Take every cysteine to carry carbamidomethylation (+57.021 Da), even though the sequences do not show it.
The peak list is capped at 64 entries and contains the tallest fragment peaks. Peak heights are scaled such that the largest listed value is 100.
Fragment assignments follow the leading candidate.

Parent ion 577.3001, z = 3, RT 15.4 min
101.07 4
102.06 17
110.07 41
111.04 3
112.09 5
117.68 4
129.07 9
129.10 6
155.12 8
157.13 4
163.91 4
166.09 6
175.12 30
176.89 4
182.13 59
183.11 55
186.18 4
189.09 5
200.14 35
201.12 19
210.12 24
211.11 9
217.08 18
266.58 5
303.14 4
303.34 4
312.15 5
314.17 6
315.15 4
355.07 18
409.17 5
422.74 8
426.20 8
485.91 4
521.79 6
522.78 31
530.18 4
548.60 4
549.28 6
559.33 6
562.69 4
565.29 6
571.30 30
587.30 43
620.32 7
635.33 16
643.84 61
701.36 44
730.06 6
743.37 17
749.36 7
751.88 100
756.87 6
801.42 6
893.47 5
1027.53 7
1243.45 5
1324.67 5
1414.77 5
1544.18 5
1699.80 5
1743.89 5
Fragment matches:
- 175.12: y1 +R
- 559.33: y4 +QKQ
- 422.74: y6++ +RE
- 522.78: y8++ +AE
- 587.30: y9++ +E
- 643.84: y10++ +L
- 701.36: y11++ +D
- 751.88: y12++ +T
- 801.42: y13++ +V
- 1027.53: y8-NH3
- 635.33: y10-NH3++
- 743.37: y12-NH3++
- 210.12: b2-H2O
- 211.11: b2-NH3
- 312.15: b3-NH3
- 426.20: b4-H2O
- 101.07: a1
- 200.14: a2
- 571.30: parent-H2O+++
- 183.11: internal-VT-H2O
- 189.09: internal-TD-CO
- 201.12: internal-VT
- 217.08: internal-TD
- 314.17: internal-LEA
- 102.06: imm E
- 112.09: imm R-NH3
Assignment: QVTDLEAEREQKQR
Chance of being right: 0.99
Modified residues: none | Formula: C70H120N24O27 | Calculated monoisotopic mass: 1728.8755 Da | Matched intensity: 68% | Bond coverage: 9 of 13 | Source protein: TNFAIP3-interacting protein 1 (TNIP1, Q15025) | Measured neutral mass: 1728.878 Da | Stretches of unproven order: A7-E8, R9-E10, Q11-Q13

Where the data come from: The specimen is from Homo sapiens. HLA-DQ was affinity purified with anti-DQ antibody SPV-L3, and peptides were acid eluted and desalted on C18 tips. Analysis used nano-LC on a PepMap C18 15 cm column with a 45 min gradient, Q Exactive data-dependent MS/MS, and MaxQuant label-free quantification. The sample: strain: EBV-transformed B-lymphoblastoid cell line; material: cells; medium: RPMI with 10% fetal calf serum; extract: HLA-DQ bound peptides, anti-DQ affinity purification and acid elution; method: nano-LC C18, Q Exactive data-dependent acquisition, positive mode. The peptide ions were fragmented by HCD.